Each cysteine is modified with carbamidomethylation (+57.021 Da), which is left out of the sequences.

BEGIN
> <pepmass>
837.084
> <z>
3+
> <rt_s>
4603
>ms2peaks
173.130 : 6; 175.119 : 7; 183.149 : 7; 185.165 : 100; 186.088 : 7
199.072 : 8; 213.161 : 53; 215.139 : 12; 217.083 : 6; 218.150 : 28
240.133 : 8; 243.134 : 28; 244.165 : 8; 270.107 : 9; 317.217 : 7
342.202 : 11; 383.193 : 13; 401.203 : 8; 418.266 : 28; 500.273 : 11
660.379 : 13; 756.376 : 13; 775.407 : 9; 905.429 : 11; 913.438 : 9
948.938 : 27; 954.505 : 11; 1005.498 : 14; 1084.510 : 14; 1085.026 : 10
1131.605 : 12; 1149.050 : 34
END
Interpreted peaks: 185.165 [a(2)]; 186.088 [int(AN)]; 199.072 [int(ES-H2O)]; 213.161 [b(2)]; 215.139 [int(LT)]; 217.083 [int(ES)]; 218.150 [y(2)]; 243.134 [int(LE)]; 317.217 [y(3)]; 342.202 [b(3)]; 401.203 [int(LESA)]; 418.266 [y(4)]; 500.273 [b(5)]; 756.376 [y(14)++]; 775.407 [y(7)]; 913.438 [y(17)++]; 948.938 [y(18)++]; 1005.498 [y(19)++]; 1084.510 [y(21)++]; 1131.605 [y(11)]; 1149.050 [y(22)++]
Putative peptide: VLESAIANAEHNEGADIDELTVAK
How sure: 0.90
PTMs: none
Backbone bonds with an ion: 11 of 23
Order taken from the database: V1-L2, S4-A5, N8-E10, H11-E13, G14-I17, D18-L20, A23-K24

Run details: The protease used was trypsin. Mass spectrometer used: Q Exactive.